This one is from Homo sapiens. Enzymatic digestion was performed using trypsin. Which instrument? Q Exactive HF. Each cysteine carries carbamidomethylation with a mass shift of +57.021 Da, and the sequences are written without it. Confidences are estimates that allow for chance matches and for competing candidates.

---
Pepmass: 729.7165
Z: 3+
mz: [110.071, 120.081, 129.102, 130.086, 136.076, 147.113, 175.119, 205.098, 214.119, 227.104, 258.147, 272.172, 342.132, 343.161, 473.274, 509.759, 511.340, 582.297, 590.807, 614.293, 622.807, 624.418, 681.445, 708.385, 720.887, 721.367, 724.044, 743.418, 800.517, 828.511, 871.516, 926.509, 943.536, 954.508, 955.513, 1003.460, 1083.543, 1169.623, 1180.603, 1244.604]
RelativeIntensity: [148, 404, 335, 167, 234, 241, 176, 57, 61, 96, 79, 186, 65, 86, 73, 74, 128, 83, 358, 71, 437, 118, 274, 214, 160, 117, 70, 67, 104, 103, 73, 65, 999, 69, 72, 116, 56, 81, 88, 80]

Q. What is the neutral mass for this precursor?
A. Multiplying (m/z − 1.00728) by 3 gives a neutral mass of 2186.128 Da.

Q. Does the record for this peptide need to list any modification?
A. Yes (oxidation on M12).

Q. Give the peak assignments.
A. 120.081 -> F immonium; 129.102 -> y1-H2O; 130.086 -> y1-NH3; 147.113 -> y1; 205.098 -> internal-GF; 227.104 -> internal-PE; 258.147 -> y2-NH3; 342.132 -> internal-DPE; 473.274 -> y4; 509.759 -> y8++; 511.340 -> b5; 590.807 -> y10-CH4SO++; 614.293 -> y10-NH3++; 622.807 -> y10++; 624.418 -> b6; 681.445 -> b7; 708.385 -> parent-CH4SO+++; 724.044 -> parent-NH3+++; 743.418 -> y6; 800.517 -> a8; 828.511 -> b8; 926.509 -> b9-NH3; 943.536 -> b9; 954.508 -> y8-CH4SO; 955.513 -> y8-CH4SO isotope; 1169.623 -> b11; 1180.603 -> y10-CH4SO; 1244.604 -> y10

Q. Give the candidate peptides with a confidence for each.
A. RILAGLGFDPEM[Oxidation]QNRPTQK [firm, 99%]